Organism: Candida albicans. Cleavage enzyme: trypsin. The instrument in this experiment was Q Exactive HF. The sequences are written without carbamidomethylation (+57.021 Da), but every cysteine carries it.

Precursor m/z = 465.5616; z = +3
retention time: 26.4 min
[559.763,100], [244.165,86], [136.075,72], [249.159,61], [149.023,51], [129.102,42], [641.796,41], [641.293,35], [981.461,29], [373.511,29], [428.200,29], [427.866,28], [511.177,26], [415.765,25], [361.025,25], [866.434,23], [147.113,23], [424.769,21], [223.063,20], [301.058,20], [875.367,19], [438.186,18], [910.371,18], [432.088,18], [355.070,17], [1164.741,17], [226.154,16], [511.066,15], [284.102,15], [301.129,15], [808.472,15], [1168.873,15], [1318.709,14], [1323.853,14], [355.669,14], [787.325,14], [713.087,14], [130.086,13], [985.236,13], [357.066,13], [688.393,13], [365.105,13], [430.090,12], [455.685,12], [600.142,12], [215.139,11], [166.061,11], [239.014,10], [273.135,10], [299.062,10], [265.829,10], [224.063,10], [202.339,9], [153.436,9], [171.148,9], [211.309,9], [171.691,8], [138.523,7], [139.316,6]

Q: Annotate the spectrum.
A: 147.113 [y1] | 244.165 [y2] | 866.434 [y7] | 981.461 [y8] | 559.763 [y9++] | 373.511 [y9+++] | 641.293 [y10++] | 427.866 [y10+++] | 787.325 [b6] | 129.102 [y1-H2O] | 130.086 [y1-NH3] | 226.154 [y2-H2O] | 249.159 [a2] | 511.177 [internal HDEE] | 136.075 [Imm-Y] | 428.200 [y10+++ isotope] | 641.796 [y10++ isotope]

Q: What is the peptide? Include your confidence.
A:
1. IYHDEEHVQPK (prob. 99%)